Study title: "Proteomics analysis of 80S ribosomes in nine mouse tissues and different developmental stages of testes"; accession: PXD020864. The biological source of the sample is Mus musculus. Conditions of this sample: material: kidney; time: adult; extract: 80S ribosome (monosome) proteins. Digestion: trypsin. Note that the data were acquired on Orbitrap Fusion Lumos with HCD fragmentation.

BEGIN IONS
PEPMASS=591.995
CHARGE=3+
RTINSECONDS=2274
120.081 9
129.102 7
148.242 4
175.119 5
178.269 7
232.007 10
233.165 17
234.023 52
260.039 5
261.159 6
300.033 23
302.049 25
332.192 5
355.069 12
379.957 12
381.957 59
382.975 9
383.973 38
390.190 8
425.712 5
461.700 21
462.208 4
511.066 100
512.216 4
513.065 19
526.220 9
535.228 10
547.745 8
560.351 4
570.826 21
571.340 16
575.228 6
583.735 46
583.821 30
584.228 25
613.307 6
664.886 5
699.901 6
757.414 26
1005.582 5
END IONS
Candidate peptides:
1. FLDAGHKLNFAVASRK: very likely
Modifications: none
Molecular formula: C81H128N24O21
Backbone bonds with an ion: 4 of 15
Protein match: Protein disulfide-isomerase A3 (Pdia3, P27773)
Location: 290-305
Organism: Mus musculus
Order not fixed by the main ion series: F1-L2, A4-K7, L8-A11, V12-K16
Peak assignments: y14 2+ at 757.41; a2 at 233.17; imm F at 120.08; y1-H2O at 129.10; y13 2+ at 699.90; b2 at 261.16; y9 at 1005.58; y5 at 560.35